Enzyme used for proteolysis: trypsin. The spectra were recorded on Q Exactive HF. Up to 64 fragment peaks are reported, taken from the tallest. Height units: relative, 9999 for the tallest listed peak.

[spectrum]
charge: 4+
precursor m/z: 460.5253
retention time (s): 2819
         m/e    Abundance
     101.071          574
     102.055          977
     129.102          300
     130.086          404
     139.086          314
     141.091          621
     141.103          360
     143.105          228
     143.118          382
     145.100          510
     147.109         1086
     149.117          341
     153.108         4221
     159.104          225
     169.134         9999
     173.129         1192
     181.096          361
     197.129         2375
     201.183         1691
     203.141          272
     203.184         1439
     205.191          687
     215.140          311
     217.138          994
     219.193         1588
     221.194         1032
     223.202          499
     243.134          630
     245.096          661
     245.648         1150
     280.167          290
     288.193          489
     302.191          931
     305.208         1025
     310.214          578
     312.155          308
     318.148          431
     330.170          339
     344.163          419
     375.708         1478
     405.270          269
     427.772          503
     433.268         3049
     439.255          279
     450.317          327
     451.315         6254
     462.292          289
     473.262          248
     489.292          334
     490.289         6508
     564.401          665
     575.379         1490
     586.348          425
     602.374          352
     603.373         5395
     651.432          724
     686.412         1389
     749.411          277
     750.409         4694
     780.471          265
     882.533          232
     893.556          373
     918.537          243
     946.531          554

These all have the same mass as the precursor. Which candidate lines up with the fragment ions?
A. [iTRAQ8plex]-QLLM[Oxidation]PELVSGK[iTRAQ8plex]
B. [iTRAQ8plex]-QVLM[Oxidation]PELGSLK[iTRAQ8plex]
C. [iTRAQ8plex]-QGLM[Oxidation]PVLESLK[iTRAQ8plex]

Choose C, [iTRAQ8plex]-QGLM[Oxidation]PVLESLK[iTRAQ8plex]. Count the b and y ions that match: 2 for A, 4 for B and 10 for C.

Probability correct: 99%
Peak annotations: 101.071 (imm Q), 102.055 (imm E), 169.134 (int. PV-CO), 197.129 (int. PV), 215.140 (int. LE-CO), 243.134 (int. LE), 245.096 (int. M[Oxidation]P), 305.208 (tag ion), 318.148 (int. GLM[Oxidation]), 344.163 (int. M[Oxidation]PV), 405.270 (a1), 433.268 (b1), 439.255 (int. PVLE), 451.315 (y1), 462.292 (a2), 473.262 (b2-NH3), 490.289 (b2), 564.401 (y2), 575.379 (a3), 586.348 (b3-NH3), 603.373 (b3), 651.432 (y3), 686.412 (b4-CH4SO), 750.409 (b4), 780.471 (y4), 882.533 (b6-CH4SO), 893.556 (y5), 918.537 (a6), 946.531 (b6)